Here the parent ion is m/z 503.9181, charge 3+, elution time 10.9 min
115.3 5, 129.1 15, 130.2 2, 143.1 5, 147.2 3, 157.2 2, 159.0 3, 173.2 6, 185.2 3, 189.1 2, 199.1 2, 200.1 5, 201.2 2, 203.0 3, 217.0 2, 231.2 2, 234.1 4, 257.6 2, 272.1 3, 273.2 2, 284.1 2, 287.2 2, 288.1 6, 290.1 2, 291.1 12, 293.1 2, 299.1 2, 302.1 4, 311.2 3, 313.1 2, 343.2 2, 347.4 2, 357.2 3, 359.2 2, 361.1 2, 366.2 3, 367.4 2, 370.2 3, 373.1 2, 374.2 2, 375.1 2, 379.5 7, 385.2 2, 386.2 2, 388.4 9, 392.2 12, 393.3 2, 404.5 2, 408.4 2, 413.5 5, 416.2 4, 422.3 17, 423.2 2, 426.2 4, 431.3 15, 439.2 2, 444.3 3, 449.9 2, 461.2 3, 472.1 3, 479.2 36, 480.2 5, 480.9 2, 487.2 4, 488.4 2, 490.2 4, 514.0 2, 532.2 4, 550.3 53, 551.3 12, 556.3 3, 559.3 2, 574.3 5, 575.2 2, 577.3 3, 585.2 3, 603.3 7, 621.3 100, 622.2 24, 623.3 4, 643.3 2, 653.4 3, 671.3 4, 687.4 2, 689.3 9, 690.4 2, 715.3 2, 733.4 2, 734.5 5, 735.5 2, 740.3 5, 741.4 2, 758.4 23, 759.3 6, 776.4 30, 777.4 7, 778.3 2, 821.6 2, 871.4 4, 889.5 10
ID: AKSEASDSIAASTGSK (99%)
Calculated monoisotopic mass: 1508.7318 Da | Precursor error: +0.4 ppm | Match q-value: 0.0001 | Measured neutral mass: 1508.732 Da
Identified fragments: {"y1-H2O": 129.1, "y1": 147.2, "b2": 200.1, "y2": 234.1, "b3": 287.2, "y3": 291.1, "y4-H2O": 374.2, "b8 2+": 388.4, "y4": 392.2, "y4 13C": 393.3, "b4": 416.2, "y5-H2O": 461.2, "y5": 479.2, "y5 13C": 480.2, "b5": 487.2, "y6-H2O": 532.2, "y6": 550.3, "y6 13C": 551.3, "b6": 574.3, "b6 13C": 575.2, "y7": 621.3, "y7 13C": 622.2, "b7-H2O": 671.3, "b7": 689.3, "b7 13C": 690.4, "y8": 734.5, "y8 13C": 735.5, "b8-H2O": 758.4, "b8": 776.4, "b8 13C": 777.4, "b9-H2O": 871.4, "b9": 889.5}

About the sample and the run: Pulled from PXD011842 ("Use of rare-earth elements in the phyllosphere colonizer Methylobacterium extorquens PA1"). Species of origin: Methylorubrum extorquens PA1. The sample: strain: PA1; material: bacterial cells. Protein digestion was performed with trypsin. Instrument: Orbitrap Fusion (fragmentation by HCD). Low-resolution MS/MS; allow 0.5 m/z on fragment masses.